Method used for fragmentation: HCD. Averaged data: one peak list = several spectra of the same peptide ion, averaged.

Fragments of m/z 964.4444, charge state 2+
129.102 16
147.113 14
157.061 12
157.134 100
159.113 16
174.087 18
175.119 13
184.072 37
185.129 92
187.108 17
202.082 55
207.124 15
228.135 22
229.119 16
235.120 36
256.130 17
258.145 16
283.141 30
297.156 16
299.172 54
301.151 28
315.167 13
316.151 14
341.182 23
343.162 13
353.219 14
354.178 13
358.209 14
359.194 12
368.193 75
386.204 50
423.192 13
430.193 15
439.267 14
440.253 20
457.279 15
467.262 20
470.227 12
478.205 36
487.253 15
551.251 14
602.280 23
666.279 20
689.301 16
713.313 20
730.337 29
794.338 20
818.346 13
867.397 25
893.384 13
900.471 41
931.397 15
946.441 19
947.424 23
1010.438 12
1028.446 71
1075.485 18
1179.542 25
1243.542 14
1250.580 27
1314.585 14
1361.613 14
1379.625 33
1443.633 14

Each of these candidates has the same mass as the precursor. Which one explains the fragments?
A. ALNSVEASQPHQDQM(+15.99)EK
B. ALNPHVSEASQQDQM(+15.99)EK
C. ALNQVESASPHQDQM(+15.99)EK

Choice A, ALNSVEASQPHQDQM(+15.99)EK.

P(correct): 99%
Peak annotations: 157.134 (a2), 185.129 (b2), 368.193 (b4-H2O), 1028.446 (y8), 202.082 (internal-NS), 299.172 (b3), 386.204 (b4), 184.072 (internal-NS-H2O), 478.205 (internal-PHQD), 235.120 (internal-PH), 1379.625 (y12-CH4SO), 283.141 (internal-NSV-H2O), 730.337 (y6-CH4SO), 301.151 (internal-NSV), 1250.580 (y11-CH4SO), 867.397 (y7-CH4SO), 1179.542 (y10-CH4SO), 602.280 (y5-CH4SO), 228.135 (internal-LN), 794.338 (y6), 467.262 (b5-H2O), 713.313 (y12-H2O++), 666.279 (y5), 174.087 (internal-NS-CO), 187.108 (internal-SV), 229.119 (internal-VE), 159.113 (internal-SV-CO), 258.145 (y2-H2O), 297.156 (internal-LNS-H2O), 129.102 (y1-H2O), 430.193 (internal-NSVE), 931.397 (y7), 207.124 (internal-PH-CO), 487.253 (y4-CH4SO), 1443.633 (y12), 1243.542 (y10), 147.113 (y1), 551.251 (y4), 316.151 (internal-SVE), 358.209 (a4), 1314.585 (y11), 423.192 (y3), 315.167 (internal-LNS), 1010.438 (y8-H2O), 359.194 (y3-CH4SO)